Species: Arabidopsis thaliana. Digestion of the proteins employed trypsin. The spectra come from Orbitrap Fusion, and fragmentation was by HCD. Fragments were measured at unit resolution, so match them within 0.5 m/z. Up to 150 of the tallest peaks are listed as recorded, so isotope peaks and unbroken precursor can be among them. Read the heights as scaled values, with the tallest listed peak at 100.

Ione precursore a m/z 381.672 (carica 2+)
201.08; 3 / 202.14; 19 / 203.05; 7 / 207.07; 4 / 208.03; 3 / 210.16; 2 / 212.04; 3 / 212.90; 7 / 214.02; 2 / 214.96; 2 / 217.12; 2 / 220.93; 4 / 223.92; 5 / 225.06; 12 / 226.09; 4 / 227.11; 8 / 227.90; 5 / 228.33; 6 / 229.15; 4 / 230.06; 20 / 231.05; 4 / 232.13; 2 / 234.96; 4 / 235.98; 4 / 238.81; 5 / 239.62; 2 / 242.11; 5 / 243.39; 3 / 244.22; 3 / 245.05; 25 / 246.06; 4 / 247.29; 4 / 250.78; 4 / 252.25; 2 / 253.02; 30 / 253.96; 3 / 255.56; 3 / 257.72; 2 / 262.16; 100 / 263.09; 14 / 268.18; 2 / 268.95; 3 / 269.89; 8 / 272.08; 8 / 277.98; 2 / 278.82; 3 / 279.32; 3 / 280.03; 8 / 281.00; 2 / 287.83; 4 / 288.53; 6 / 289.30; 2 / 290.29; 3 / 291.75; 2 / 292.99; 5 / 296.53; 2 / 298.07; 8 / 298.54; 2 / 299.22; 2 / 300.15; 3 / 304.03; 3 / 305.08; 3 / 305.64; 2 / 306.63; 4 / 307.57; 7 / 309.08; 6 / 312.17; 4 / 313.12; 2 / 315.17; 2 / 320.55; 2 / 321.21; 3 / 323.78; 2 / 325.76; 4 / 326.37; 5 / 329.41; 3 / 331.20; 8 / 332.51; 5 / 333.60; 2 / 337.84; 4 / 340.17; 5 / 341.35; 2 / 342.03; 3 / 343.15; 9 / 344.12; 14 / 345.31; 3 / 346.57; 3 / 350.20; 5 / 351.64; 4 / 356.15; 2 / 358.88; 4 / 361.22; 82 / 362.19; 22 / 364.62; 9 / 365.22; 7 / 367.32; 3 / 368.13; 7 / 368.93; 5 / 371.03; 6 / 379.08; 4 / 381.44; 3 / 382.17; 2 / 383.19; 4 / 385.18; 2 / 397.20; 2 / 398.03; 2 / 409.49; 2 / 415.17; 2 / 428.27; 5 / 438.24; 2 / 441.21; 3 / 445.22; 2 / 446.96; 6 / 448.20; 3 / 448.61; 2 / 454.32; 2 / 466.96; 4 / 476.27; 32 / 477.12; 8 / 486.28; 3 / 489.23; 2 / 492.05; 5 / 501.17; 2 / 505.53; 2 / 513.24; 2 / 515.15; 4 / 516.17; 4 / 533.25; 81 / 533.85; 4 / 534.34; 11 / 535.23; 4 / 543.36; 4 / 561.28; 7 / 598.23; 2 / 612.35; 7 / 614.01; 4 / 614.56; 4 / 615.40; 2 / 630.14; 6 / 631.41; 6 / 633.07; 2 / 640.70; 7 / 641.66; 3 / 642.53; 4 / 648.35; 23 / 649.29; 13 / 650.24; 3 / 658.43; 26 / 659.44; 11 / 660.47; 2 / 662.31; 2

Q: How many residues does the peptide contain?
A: It contains 7 residues.

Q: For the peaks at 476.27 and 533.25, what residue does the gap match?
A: The interval measures 56.98 and matches glycine (G), residue mass 57.02.

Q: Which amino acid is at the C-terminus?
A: Arginine, written R.

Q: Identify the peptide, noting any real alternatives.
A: NDGDVSR - confident

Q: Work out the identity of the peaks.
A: 262.16 [y2]; 361.22 [y3]; 476.27 [y4]; 533.25 [y5]; 648.35 [y6]; 230.06 [b2]; 501.17 [b5]; 212.04 [b2-18]; 202.14 [a2]; 362.19 [y3 13C]; 477.12 [y4 13C]